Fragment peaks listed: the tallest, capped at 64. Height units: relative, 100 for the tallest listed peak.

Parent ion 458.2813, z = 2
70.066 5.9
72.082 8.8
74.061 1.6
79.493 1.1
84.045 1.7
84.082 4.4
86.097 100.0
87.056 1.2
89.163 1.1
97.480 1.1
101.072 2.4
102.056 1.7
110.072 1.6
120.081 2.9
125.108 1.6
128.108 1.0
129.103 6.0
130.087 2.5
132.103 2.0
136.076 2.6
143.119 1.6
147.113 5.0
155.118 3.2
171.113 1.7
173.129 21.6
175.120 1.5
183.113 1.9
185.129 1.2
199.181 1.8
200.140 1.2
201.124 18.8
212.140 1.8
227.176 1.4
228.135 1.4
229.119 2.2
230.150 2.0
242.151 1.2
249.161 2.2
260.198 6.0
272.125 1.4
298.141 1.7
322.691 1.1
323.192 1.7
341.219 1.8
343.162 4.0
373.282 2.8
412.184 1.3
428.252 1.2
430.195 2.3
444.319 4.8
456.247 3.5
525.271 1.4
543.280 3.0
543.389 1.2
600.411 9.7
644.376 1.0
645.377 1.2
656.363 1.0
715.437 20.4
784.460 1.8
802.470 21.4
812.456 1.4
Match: LSDGVAILK
Match confidence: 0.99
Modified residues: none
Molecular formula: C41H74N10O13
Mass error: +4.8 ppm
Bond coverage: 8 of 8
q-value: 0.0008
Precursor neutral mass: 914.548 Da
Order taken from the database: none
Peak labels: imm. L/I (86.097), a2 (173.129), y8 (802.470), y7 (715.437), b2 (201.124), y6 (600.411), imm. V (72.082), y1-H2O (129.103), y2 (260.198), y1 (147.113), y4 (444.319), imm. K-NH3 (84.082), internal DGVA (343.162), b6 (543.280), y3 (373.282), y1-NH3 (130.087), b2-H2O (183.113), y8-H2O (784.460), internal IL-CO (199.181), internal GVAI (341.219), internal VA (171.113), b3-H2O (298.141), internal VA-CO (143.119), internal GVA (228.135), b6-H2O (525.271), internal DGV (272.125), internal IL (227.176), y5 (543.389), internal AI (185.129), b7 (656.363)

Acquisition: Enzyme used for proteolysis: trypsin. Measured on Q Exactive (HCD).